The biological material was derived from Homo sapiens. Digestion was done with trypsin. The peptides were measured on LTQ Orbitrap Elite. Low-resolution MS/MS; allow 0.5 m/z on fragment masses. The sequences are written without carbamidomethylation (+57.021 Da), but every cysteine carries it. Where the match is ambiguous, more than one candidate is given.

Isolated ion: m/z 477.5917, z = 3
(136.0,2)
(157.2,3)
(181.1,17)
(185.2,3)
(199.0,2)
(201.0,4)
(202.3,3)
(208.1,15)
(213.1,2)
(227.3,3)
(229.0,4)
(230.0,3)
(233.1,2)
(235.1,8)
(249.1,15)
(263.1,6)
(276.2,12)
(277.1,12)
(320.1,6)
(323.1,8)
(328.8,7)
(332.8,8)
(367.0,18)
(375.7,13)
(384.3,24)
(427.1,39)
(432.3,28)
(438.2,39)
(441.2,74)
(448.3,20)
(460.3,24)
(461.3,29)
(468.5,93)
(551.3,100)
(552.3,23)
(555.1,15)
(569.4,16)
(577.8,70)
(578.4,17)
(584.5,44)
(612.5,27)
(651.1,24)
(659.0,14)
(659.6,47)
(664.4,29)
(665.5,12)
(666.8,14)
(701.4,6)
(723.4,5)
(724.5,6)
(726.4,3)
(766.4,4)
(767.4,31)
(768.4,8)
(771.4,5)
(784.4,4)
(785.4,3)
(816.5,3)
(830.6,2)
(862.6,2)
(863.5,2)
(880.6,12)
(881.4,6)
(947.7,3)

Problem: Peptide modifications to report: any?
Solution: Yes - a SILAC label on K3 and a SILAC label on K12.

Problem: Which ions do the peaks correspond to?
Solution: 136.0 [immonium Y]; 208.1 [y2+]; 249.1 [a2+]; 276.2 [y5++]; 277.1 [b2+]; 323.1 [y3+]; 332.8 [y6++]; 384.3 [b6++]; 438.2 [y4+]; 441.2 [b7++]; 551.3 [y5+]; 552.3 [y5+ iso1]; 555.1 [b9++]; 577.8 [y10++]; 612.5 [b10++]; 659.6 [y11++]; 664.4 [y6+]; 665.5 [y6+ iso1]; 767.4 [b6+]; 768.4 [b6+ iso1]; 880.6 [b7+]; 881.4 [b7+ iso1]

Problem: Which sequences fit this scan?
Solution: {"LYK[Label:2H(4)]DDQLLDDGK[Label:2H(4)]": "99%"}